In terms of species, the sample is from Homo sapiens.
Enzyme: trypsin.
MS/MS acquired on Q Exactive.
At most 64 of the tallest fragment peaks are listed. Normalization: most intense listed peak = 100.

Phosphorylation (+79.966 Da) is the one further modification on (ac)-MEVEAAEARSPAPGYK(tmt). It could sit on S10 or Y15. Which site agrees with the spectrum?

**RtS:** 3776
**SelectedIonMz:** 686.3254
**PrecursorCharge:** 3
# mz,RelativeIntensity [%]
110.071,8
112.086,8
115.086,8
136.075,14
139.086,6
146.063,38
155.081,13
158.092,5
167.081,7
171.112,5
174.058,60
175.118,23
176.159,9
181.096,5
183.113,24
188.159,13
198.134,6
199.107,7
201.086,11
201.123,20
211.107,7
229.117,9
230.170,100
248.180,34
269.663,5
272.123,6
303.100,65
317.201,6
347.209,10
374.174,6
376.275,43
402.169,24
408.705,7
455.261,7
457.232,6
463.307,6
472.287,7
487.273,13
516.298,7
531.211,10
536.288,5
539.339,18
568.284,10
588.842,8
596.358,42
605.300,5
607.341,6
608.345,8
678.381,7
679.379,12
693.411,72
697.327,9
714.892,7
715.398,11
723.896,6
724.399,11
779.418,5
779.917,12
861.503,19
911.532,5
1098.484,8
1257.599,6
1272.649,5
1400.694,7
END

It sits on S10: (ac)-MEVEAAEARS(ph)PAPGYK(tmt). On the basis of y3 at 596.358, y4 at 693.411 and y6 at 861.503, the site that fits is S10, not Y15.

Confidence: 0.99
Peak identities: R-17 immonium 112.086 | Y immonium 136.075 | a1 146.063 | int. PG 155.081 | b1 174.058 | int. EA 201.086 | int. EV-28 201.123 | int. EV-18 211.107 | int. EV 229.117 | intact tag 230.170 | int. EAA 272.123 | b2 303.100 | y4^2 347.209 | a3 374.174 | y1 376.275 | b3 402.169 | b4 531.211 | y2 539.339 | y3 596.358 | y11-98^2 679.379 | y4 693.411 | y12-98^2 714.892 | y12-98^2+i 715.398 | y13-98^2 779.418 | y6 861.503 | b10-98 1098.484